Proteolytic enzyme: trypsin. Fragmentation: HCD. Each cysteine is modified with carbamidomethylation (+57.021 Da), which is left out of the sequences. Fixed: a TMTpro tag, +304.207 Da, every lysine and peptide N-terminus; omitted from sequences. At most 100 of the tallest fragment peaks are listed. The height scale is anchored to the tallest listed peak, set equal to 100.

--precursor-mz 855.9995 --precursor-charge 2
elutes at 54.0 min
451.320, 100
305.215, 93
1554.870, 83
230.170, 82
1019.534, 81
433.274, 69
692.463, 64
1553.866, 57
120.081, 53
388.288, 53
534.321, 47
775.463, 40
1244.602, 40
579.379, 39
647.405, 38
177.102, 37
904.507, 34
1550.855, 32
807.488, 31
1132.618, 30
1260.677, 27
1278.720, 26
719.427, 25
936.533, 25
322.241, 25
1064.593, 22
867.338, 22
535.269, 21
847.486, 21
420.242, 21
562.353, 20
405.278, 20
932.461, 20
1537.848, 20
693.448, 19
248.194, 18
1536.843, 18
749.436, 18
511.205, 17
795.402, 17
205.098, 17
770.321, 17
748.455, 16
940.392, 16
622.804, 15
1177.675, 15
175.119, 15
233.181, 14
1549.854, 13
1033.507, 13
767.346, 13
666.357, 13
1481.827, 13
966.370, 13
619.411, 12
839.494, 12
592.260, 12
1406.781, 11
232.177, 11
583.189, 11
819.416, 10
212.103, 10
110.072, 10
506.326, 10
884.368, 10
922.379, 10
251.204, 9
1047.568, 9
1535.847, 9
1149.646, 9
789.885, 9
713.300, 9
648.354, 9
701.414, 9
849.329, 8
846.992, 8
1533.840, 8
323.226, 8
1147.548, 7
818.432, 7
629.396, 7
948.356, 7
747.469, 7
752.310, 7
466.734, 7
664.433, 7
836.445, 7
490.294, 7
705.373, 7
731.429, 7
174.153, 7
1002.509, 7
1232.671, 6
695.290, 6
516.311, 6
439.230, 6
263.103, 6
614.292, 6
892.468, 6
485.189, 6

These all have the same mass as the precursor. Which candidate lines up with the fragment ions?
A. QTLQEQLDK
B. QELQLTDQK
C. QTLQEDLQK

C, namely QTLQEDLQK. Ion matches (b and y): 12 for A, 6 for B and 16 for C.

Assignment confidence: 0.99
Ion assignments:
whole tag	305.215
a1+	405.278
b1+	433.274
y1+	451.320
a2+	506.326
b2-H2O+	516.311
b2+	534.321
y2-NH3+	562.353
y2+	579.379
a3+	619.411
b3-H2O+	629.396
b3+	647.405
y3+	692.463
a4+	747.469
b4+	775.463
y4+	807.488
p-H2O++	846.992
p-NH3++	847.486
b5+	904.507
y5+	936.533
b6-NH3+	1002.509
b6+	1019.534
y6-NH3+	1047.568
y6+	1064.593
b7+	1132.618
y7+	1177.675
b8+	1260.677
y8+	1278.720